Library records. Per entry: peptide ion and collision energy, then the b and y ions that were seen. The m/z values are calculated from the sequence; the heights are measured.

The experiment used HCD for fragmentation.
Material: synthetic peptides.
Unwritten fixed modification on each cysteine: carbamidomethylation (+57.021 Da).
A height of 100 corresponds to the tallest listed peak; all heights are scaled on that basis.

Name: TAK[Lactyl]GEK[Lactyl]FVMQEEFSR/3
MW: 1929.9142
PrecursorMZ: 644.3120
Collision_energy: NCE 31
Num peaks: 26
175.119 44 y1+
187.108 18 b3++
262.151 10 y2+
373.208 24 b3+
380.198 28 b6++
398.185 7 y6++
409.219 18 y3+
430.230 10 b4+
453.732 3 b7++
463.705 8 y7++
503.266 2 b8++
538.262 32 y4+
559.272 10 b5+
632.816 7 b10++
667.305 56 y5+
697.337 2 b11++
759.388 38 b6+
795.363 71 y6+
879.922 3 y13++
906.457 24 b7+
926.404 100 y7+
1005.525 5 b8+
1025.472 17 y8+
1136.566 1 b9+
1172.541 12 y9+
1264.624 1 b10+

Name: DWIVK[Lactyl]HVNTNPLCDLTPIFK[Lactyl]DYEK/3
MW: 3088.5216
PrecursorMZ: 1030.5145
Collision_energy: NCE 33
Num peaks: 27
147.113 24 y1+
276.155 4 y2+
302.114 40 b2+
415.198 18 b3+
439.219 9 y3+
451.219 3 y6++
514.266 4 b4+
554.246 17 y4+
556.287 11 y8++
606.811 4 y9++
640.325 4 b10++
688.852 7 b11++
714.382 10 b5+
745.394 4 b12++
754.362 17 y5+
851.441 15 b6+
901.430 33 y6+
950.509 22 b7+
1014.514 10 y7+
1064.552 16 b8+
1111.567 100 y8+
1165.600 7 b9+
1212.615 28 y9+
1279.643 42 b10+
1325.699 9 y10+
1440.726 6 y11+
1489.780 4 b12+

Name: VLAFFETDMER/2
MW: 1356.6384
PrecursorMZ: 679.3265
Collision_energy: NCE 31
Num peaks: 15
175.119 45 y1+
213.160 100 b2+
284.197 87 b3+
304.162 8 y2+
431.265 4 b4+
435.202 23 y3+
464.197 12 y7++
537.732 6 y8++
550.229 2 y4+
651.277 23 y5+
780.319 36 y6+
927.388 60 y7+
1074.456 52 y8+
1145.493 63 y9+
1258.577 10 y10+